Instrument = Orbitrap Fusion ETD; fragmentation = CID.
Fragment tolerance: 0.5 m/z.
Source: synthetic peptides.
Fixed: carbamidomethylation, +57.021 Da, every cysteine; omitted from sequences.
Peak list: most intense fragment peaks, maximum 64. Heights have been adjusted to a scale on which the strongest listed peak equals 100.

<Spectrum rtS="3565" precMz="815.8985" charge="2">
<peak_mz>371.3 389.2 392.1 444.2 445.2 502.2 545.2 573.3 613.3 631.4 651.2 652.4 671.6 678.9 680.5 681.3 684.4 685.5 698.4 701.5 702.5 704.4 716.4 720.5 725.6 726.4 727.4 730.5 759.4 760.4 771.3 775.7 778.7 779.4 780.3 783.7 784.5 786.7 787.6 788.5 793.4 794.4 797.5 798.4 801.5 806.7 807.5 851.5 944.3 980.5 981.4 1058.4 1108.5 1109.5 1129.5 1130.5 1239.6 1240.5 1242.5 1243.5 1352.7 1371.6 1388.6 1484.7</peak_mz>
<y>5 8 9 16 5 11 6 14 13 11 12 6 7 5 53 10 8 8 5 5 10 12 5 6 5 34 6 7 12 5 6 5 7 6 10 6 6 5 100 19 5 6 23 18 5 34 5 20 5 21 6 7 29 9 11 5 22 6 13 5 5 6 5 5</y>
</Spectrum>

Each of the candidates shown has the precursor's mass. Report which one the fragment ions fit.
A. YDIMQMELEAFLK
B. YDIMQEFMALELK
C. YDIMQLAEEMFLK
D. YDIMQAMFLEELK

(B)

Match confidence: 0.99
Ions assigned: 806.7 precursor-H2O++; 1108.5 y9; 1239.6 y10; 980.5 y8; 851.5 y7; 573.3 y5; 1242.5 b10; 651.2 b5; 704.4 y6; 502.2 y4; 1129.5 b9; 780.3 b6; 392.1 b3; 1109.5 y9 13C; 389.2 y3; 1058.4 b8; 981.4 y8 13C; 1240.5 y10 13C; 1371.6 b11; 1484.7 b12; 1352.7 y11; 1130.5 b9 13C; 371.3 y3-H2O; 1243.5 b10 13C